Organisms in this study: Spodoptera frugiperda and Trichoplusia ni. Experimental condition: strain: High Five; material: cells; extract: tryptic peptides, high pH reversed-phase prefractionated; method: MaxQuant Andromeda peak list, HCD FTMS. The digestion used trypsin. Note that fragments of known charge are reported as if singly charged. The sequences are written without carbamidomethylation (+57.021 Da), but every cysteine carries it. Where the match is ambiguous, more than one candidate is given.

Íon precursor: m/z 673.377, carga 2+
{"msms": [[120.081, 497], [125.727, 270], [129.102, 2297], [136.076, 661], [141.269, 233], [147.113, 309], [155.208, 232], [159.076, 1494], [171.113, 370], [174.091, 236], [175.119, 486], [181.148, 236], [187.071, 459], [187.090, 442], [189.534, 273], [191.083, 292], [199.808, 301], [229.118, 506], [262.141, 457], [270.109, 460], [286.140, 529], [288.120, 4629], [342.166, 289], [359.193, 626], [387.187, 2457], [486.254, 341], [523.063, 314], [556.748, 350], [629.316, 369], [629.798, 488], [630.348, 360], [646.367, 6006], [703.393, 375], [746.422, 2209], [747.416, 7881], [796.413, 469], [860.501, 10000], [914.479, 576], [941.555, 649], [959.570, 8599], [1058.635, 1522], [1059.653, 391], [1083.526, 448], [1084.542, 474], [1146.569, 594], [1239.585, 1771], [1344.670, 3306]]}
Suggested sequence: TGEVVLTPGFGLR (99%)
Modifications: none
Monoisotopic mass: 1344.7402 Da
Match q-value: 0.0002
Residues whose order the peaks leave open: T1-G2, P8-L12
Assigned peaks:
imm(F) 120.081
b2 159.076
int(GL) 171.113
y1 175.119
int(GE) 187.071
int(EV) 229.118
b3-18 270.109
int(GEV) 286.140
b3 288.120
a4 359.193
b4 387.187
b5 486.254
y6 646.367
y7 747.416
y8 860.501
y9-18 941.555
y9 959.570
y10 1058.635